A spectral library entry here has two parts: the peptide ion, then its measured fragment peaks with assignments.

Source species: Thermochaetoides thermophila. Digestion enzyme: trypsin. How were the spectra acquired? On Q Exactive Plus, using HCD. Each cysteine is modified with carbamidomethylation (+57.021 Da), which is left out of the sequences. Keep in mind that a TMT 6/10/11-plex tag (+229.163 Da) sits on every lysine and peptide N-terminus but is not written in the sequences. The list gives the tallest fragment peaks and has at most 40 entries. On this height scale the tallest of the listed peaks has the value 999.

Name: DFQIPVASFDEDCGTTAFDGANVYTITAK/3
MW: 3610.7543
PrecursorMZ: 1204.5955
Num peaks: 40
120.0805 33 imm. F
173.4715 28
230.1696 66 intact tag
268.1648 24 int(PVA)
345.1961 47 b1
376.2745 198 y1
447.3115 178 y2
457.2025 26
492.2646 66 b2
548.3593 457 y3
592.3279 46 a3
604.2728 25
617.2905 35 int(PVASFD)
619.3214 29
620.3227 566 b3
661.4435 174 y4
705.4122 183 a4
732.4047 47
733.4067 999 b4
762.4907 299 y5
830.4603 50 b5
861.3608 49
901.5319 44 a6
907.5400 24 y6-18
925.5540 461 y6
929.5278 288 b6
1000.5643 239 b7
1024.6223 91 y7
1069.5850 29 b8-18
1087.5970 82 b8
1138.6641 133 y8
1209.7002 37 y9
1216.6533 26 b9-18
1234.6653 43 b9
1266.7234 114 y10
1349.6908 50 b10
1381.7500 92 y11
1478.7336 28 b11
1528.8198 56 y12
1593.7609 25 b12
Probability: 99%